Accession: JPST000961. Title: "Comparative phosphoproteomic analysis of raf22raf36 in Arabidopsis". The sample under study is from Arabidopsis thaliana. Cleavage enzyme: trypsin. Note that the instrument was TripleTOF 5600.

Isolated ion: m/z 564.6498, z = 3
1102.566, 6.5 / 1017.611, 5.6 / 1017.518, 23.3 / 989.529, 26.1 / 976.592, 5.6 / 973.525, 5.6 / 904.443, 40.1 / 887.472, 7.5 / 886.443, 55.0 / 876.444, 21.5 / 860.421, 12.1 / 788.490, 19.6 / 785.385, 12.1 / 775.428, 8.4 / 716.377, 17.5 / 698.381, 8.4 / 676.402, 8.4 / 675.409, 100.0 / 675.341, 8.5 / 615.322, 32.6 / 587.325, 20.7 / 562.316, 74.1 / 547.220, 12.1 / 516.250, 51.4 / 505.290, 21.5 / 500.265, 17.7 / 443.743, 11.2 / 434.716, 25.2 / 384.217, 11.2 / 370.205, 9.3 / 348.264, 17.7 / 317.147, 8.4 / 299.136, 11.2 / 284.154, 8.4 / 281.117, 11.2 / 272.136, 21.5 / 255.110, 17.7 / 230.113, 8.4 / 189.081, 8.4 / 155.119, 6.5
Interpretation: DRPFVTSTIIGATSVK [99%]
Mods: none; Chemical formula: C75H126N20O24; Calculated mass: 1690.9254 Da; Precursor error: +1.3 ppm; Intensity explained: 67%; Bonds covered: 8 of 15
What each peak is: 230.113 internal GAT; 255.110 b2-NH3; 272.136 b2; 500.265 b9-H2O^2; 505.290 y5; 516.250 b4; 562.316 y6; 587.325 a5; 615.322 b5; 675.409 y7; 716.377 b6; 785.385 b7-H2O; 788.490 y8; 886.443 b8-H2O; 904.443 b8; 1017.518 b9